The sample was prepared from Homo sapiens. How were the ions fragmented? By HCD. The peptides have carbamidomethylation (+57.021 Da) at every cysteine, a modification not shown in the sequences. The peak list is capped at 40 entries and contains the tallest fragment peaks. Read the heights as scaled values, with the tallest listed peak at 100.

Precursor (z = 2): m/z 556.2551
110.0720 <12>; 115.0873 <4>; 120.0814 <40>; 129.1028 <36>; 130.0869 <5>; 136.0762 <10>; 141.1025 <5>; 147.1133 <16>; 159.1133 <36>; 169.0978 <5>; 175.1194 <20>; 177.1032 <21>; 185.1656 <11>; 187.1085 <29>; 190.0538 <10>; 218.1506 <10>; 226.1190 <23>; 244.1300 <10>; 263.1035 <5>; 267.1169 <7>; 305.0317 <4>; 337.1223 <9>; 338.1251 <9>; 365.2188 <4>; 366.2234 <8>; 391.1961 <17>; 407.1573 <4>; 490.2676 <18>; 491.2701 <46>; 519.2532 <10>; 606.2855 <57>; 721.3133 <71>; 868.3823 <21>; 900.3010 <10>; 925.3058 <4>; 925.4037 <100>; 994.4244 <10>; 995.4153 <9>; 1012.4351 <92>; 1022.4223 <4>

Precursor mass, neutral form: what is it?
Computed: 1110.496 Da. Method: (m/z − 1.00728) × 2.

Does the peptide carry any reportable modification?
None.

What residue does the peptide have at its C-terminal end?
Arginine (R).

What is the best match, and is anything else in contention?
#1 VSGFDSQSER 99%

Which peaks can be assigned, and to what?
y_1 (175.1194), y_4 (519.2532), y_5 (606.2855), y_7 (868.3823), y_8 (925.4037), y_9 (1012.4351), b_2 (187.1085), b_3 (244.1300), b_4 (391.1961), b_7 (721.3133), y_9-H2O (994.4244), y_9-NH3 (995.4153), b_2-H2O (169.0978), b_3-H2O (226.1190), a_2 (159.1133), int(FD) (263.1035), int(SGFD) (407.1573), imm(F) (120.0814)

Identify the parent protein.
Coronin-7 (CORO7, P57737), residues 698 to 707.

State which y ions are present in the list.
y1, y4, y5, y7, y8 and y9.